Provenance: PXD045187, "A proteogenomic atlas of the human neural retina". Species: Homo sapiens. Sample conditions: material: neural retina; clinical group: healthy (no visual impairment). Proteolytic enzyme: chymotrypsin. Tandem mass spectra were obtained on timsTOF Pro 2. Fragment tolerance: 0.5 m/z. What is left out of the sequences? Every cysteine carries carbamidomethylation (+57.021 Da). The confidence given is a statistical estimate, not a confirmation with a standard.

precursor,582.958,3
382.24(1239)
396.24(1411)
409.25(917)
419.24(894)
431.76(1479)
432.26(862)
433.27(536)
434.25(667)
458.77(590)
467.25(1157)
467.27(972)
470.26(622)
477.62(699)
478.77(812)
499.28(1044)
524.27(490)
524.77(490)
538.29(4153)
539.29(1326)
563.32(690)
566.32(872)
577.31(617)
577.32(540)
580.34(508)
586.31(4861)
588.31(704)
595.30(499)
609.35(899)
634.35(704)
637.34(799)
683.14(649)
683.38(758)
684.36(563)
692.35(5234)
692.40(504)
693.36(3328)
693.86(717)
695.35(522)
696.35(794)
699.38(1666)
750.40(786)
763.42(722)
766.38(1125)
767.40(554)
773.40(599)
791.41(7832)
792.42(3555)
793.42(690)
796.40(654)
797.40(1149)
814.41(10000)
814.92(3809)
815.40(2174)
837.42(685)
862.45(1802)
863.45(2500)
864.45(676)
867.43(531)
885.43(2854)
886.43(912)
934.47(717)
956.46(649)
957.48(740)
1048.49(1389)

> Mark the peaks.
y4 = 499.28, y5 +S = 586.31, y6 +L = 699.38, y7 +D = 814.41, y8 +A = 885.43, y9 +A = 956.46, y9++ = 478.77, b5 = 538.29, b7 +PG = 692.35, b8 +V = 791.41, b8++ = 396.24, b9 +A = 862.45, b9++ = 431.76, b10++ +A = 467.25, b11 +D = 1048.49, b11++ = 524.77, y7-H2O = 796.40, y8-H2O = 867.43, b4-H2O = 419.24, b8-H2O = 773.40, a4 = 409.25, b5 isotope = 539.29, b8 isotope = 792.42, y8 isotope = 886.43

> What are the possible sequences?
DIAHTPGVAADLSHIET (99%)